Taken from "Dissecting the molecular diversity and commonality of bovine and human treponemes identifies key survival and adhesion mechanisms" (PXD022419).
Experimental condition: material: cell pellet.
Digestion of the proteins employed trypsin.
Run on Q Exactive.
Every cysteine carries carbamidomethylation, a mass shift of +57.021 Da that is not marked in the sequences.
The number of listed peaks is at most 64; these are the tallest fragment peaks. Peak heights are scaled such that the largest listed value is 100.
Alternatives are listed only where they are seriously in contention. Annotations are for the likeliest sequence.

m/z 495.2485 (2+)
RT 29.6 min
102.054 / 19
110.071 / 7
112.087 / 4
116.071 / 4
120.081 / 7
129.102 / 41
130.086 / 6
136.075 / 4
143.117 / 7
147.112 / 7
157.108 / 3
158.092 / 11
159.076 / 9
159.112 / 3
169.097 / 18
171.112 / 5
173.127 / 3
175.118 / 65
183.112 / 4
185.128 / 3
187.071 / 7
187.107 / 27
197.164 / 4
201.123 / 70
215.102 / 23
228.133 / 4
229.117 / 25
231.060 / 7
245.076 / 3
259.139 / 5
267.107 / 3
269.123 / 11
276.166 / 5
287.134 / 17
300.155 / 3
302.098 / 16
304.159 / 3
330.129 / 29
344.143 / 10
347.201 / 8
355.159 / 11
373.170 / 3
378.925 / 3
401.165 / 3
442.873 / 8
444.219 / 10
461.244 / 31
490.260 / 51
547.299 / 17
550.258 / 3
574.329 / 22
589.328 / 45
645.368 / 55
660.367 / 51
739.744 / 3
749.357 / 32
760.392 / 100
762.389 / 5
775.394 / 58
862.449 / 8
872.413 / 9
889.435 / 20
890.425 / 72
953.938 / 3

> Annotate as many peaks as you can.
- y1, 175.12
- y2, 304.16
- y4, 490.26
- y5, 589.33
- y6, 660.37
- y7, 775.39
- y8, 890.43
- b2, 215.10
- b3, 330.13
- b4, 401.17
- y1-18, 157.11
- y1-17, 158.09
- y2-17, 287.13
- y8-18, 872.41
- a2, 187.11
- a4, 373.17
- AV-28 internal, 143.12
- DA-28 internal, 159.08
- AV internal, 171.11
- DA internal, 187.07
- DD internal, 231.06
- DDA internal, 302.10
- imm(E), 102.05
- imm(R-17), 112.09

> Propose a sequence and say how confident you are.
VDDAVSVER
Confidence: almost certain, 99%
Other possibilities: none
Further peaks fit a co-eluting peptide: VEDALNATR, charge 2, m/z 494.76; its peaks: b2 229.12, y2 276.17, b3 344.14, y3 347.20, y4 461.24, y5 574.33, y6 645.37, y7 760.39, y8 889.44